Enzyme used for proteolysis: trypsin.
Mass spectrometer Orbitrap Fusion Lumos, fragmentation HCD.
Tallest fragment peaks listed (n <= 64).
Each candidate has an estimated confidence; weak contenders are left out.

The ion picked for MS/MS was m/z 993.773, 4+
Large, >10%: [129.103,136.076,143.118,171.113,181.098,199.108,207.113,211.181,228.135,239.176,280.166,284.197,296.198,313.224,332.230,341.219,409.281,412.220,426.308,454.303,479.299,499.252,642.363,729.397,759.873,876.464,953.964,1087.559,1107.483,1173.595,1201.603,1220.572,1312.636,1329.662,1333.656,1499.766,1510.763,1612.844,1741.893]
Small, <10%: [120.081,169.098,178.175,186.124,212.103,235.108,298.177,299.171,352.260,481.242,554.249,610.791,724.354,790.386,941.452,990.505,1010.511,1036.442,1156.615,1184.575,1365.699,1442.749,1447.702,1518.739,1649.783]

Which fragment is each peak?
| m/z | ion |
|---|---|
| 120.081 | imm. F |
| 129.103 | y1-H2O |
| 136.076 | imm. Y |
| 143.118 | a2 |
| 171.113 | b2 |
| 181.098 | internal PT-H2O |
| 186.124 | internal GK |
| 199.108 | internal PT |
| 207.113 | internal FS-CO |
| 212.103 | internal NP |
| 228.135 | b3 |
| 235.108 | internal FS |
| 280.166 | internal PTV-H2O |
| 284.197 | internal IGL |
| 298.177 | internal PTV |
| 299.171 | internal LNA |
| 313.224 | a4 |
| 332.230 | y3 |
| 341.219 | b4 |
| 412.220 | internal PTVN |
| 426.308 | a5 |
| 454.303 | b5 |
| 479.299 | y4 |
| 499.252 | internal PTVNS |
| 642.363 | y5 |
| 729.397 | y6 |
| 876.464 | y7 |
| 990.505 | y8 |
| 1087.559 | y9 |
| 1173.595 | y32+++ |
| 1184.575 | y10-NH3 |
| 1201.603 | y10 |
| 1312.636 | y11-NH3 |
| 1329.662 | y11 |
| 1442.749 | y12 |
| 1499.766 | y13 |
| 1510.763 | y27++ |
| 1612.844 | y14 |
| 1741.893 | y15 |

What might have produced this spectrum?
GIGLIPTVNSPGHMDAILNAMKELGIQNPNFSYFGKK [99%]

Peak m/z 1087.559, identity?
The identity of the m/z 1087.559 peak is y9: the last 9 residues (PNFSYFGKK), charge 1+.

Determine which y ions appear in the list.
y3, y4, y5, y6, y7, y8, y9, y10, y11, y12, y13, y14, y15, y27 and y32.

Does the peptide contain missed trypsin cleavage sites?
The peptide has 2, after K22 and K36.